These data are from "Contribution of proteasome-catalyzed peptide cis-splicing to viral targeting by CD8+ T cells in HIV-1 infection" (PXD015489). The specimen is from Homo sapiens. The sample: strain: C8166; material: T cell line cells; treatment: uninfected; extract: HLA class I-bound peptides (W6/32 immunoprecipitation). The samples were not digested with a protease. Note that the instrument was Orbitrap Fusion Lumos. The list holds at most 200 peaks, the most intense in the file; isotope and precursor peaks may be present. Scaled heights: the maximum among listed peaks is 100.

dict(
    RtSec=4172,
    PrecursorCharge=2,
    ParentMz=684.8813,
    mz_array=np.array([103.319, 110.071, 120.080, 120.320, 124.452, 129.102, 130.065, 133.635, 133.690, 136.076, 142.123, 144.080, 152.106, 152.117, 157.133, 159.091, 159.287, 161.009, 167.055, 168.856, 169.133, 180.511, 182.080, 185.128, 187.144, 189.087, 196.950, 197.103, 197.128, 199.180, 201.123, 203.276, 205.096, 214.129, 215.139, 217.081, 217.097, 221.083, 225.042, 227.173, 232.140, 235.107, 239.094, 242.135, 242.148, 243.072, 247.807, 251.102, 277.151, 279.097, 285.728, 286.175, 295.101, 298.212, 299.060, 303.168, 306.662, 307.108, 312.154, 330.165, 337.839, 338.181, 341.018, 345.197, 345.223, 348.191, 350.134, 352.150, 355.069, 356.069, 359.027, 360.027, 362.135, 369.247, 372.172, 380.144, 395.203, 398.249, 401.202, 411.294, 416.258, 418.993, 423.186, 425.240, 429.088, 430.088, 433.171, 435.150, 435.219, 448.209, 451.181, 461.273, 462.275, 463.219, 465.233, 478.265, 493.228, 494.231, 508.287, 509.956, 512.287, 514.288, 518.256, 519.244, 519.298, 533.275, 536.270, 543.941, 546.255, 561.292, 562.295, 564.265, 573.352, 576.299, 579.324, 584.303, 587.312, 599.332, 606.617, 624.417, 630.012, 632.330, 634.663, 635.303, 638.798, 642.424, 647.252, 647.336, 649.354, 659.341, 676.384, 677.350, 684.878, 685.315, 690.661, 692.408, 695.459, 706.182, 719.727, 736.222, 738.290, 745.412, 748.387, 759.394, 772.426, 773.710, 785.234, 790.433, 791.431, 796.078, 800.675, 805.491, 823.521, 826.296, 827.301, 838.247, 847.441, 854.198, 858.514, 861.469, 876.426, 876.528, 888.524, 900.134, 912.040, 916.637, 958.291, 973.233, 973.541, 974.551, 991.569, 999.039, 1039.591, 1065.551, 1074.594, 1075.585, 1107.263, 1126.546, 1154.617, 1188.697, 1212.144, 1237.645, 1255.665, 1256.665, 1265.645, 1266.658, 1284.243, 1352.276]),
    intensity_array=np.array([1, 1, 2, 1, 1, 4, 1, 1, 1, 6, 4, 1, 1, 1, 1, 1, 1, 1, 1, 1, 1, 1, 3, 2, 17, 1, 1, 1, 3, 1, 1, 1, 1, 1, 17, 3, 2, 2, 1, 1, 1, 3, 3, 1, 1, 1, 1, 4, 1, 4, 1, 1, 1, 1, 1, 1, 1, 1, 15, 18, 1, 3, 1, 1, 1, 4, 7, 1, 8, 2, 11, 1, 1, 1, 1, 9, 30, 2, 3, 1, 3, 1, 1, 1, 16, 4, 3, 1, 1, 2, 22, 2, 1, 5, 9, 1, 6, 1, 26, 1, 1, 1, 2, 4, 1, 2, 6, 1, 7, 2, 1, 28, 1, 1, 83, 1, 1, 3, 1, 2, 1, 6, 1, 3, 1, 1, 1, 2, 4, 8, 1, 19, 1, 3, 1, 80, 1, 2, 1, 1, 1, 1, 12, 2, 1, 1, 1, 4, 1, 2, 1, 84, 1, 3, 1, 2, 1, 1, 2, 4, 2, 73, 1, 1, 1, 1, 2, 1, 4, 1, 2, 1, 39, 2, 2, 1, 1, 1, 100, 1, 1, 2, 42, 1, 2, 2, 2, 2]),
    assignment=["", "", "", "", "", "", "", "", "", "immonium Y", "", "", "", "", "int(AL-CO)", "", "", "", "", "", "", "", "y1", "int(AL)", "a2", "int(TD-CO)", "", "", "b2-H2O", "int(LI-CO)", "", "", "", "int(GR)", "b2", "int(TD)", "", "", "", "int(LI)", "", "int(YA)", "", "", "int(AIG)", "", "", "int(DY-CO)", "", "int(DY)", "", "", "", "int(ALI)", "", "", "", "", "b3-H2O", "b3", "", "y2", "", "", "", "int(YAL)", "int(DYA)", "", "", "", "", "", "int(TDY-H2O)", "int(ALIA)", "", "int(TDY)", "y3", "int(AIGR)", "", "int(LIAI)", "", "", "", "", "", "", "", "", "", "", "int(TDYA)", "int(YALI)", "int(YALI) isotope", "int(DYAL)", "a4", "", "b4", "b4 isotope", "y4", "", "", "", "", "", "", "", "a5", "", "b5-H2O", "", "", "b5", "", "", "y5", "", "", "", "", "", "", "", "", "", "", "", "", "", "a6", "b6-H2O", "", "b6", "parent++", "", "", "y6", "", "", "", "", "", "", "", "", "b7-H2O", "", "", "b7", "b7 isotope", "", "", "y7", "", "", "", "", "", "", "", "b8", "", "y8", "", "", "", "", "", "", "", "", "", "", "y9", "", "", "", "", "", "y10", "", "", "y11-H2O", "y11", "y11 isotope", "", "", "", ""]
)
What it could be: {"ITDYALIAIGRY": "secure, 99%"}
Modified residues: none; Elemental formula: C64H101N15O18; Mass error: +2.3 ppm; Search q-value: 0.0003; From protein: F-box/LRR-repeat protein 17 (FBXL17, Q9UF56); Protein positions: 604-615; Protein's organism: Homo sapiens; Residues whose order the peaks leave open: none